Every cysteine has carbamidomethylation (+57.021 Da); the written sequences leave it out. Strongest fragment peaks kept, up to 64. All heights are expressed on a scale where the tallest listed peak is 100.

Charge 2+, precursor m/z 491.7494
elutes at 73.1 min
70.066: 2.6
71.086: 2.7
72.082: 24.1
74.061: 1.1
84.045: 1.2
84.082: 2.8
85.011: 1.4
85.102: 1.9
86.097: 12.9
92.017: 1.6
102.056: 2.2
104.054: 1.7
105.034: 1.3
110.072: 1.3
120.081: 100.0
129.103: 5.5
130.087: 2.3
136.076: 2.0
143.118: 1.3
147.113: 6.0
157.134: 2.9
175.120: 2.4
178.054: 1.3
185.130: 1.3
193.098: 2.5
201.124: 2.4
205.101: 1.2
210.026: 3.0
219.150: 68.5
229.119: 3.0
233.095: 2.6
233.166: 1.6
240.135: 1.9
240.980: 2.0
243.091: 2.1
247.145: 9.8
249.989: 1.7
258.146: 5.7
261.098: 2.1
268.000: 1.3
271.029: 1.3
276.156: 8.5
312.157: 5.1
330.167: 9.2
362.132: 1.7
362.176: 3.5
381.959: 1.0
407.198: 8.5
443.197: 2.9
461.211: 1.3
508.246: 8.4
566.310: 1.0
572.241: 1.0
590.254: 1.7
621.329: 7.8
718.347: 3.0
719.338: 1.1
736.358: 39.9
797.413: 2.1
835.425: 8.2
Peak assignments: 120.081 imm(F), 219.150 a2, 736.358 y6, 72.082 imm(V), 86.097 imm(L/I), 247.145 b2, 330.167 int DLT, 276.156 y2, 407.198 y3, 508.246 y4, 835.425 y7, 621.329 y5, 147.113 y1, 258.146 y2-H2O, 129.103 y1-H2O, 312.157 int DLT-H2O, 362.176 b3, 718.347 y6-H2O, 229.119 int DL, 84.082 imm(K-NH3), 233.095 int TM, 201.124 int DL-CO, 130.087 y1-NH3, 102.056 imm(E), 104.054 imm(M), 461.211 int DLTM, 84.045 imm(E-H2O), 205.101 int TM-CO, 719.338 y6-NH3, 74.061 imm(T)
Peptide call: FVDLTMEK
Match confidence: 0.99
Elemental formula: C44H71N9O14S
Precursor mass error: +0.1 ppm
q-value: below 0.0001
Observed mass: 981.484 Da
Order not shown by the fragments: none

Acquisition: The digestion used trypsin. The data come from Q Exactive.